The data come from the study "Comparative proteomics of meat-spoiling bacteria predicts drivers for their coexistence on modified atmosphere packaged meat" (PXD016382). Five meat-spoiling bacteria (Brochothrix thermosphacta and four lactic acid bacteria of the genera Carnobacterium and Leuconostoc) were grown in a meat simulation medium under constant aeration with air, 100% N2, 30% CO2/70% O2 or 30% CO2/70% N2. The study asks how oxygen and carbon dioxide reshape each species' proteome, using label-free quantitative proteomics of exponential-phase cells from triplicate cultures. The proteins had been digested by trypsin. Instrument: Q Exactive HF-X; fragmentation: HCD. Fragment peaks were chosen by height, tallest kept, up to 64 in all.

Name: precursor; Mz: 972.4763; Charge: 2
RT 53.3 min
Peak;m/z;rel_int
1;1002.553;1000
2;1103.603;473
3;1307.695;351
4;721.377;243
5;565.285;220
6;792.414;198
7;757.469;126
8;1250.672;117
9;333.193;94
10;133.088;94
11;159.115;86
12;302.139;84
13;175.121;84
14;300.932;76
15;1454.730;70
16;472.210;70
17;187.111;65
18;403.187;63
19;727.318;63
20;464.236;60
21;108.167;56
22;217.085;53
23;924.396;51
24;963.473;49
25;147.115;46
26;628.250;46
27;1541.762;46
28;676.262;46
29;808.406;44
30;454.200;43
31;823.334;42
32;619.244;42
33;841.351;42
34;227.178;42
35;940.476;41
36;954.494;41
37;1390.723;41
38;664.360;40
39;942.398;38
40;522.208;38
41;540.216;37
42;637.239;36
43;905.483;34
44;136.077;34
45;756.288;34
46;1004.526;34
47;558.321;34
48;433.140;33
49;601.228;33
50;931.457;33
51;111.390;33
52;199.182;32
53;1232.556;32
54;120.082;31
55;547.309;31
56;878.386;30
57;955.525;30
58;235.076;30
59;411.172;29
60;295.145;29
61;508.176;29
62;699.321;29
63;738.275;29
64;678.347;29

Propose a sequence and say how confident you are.
* SVDTSM(+15.99)GFTPLAGVTMGTR	99%

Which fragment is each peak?
120.082: F immonium, 159.115: a2, 175.121: y1, 187.111: b2, 217.085: int(DT), 235.076: int(SM(+15.99)), 302.139: b3, 333.193: y3, 403.187: b4, 464.236: y4, 472.210: b5-H2O, 565.285: y5, 619.244: b6-H2O, 664.360: y6, 721.377: y7, 792.414: y8, 823.334: b8-H2O, 841.351: b8, 924.396: b9-H2O, 940.476: precursor-CH4SO++, 942.398: b9, 963.473: precursor-H2O++, 1002.553: y10, 1103.603: y11, 1250.672: y12, 1307.695: y13, 1454.730: y14, 1541.762: y15

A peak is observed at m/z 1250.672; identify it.
The signal at m/z 1250.672 corresponds to y12, namely the last 12 residues (FTPLAGVTMGTR), charge 1+.

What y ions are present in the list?
y1, y3, y4, y5, y6, y7, y8, y10, y11, y12, y13, y14 and y15.